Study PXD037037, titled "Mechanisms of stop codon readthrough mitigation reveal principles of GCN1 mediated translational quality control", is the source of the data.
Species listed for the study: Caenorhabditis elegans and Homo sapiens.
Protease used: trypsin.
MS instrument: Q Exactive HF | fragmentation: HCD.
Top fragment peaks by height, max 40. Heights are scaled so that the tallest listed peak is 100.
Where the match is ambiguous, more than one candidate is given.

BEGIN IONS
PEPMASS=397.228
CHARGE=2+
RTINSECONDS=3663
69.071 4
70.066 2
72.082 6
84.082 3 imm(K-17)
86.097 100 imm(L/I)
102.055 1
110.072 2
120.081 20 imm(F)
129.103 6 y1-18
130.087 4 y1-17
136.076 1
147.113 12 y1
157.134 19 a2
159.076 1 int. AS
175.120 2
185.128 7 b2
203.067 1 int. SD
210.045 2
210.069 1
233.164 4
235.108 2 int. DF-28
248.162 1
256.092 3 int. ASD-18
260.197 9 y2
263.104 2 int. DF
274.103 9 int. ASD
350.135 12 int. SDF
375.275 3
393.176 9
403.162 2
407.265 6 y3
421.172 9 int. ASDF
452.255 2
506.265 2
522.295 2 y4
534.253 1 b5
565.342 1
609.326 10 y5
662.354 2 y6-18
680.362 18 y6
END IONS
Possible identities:
1. IASDFIK (almost certain)
Mods: none; Matched intensity: 85%; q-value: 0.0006; Precursor neutral mass: 792.441 Da